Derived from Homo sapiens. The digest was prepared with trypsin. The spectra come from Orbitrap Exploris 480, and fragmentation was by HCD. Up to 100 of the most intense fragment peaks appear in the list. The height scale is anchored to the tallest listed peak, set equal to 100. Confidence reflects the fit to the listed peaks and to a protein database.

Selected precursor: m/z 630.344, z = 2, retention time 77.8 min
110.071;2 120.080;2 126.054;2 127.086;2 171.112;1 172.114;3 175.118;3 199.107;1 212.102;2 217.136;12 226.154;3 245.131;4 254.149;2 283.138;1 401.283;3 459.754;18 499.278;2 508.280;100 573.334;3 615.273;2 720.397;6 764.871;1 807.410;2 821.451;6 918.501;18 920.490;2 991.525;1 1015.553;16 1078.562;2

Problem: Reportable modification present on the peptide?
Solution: None to report.

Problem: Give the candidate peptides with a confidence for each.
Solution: MLPPTFGDLLR 99%

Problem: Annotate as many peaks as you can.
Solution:
120.080 imm(F)
171.112 internal PT-CO
175.118 y1
199.107 internal PT
217.136 a2
245.131 b2
401.283 y3
459.754 y8²⁺
508.280 y9²⁺
573.334 y5
615.273 internal PPTFGD
720.397 y6
821.451 y7
918.501 y8
1015.553 y9

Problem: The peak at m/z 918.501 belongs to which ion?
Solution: That peak, m/z 918.501, is y8: the last 8 residues (PTFGDLLR), charge 1+.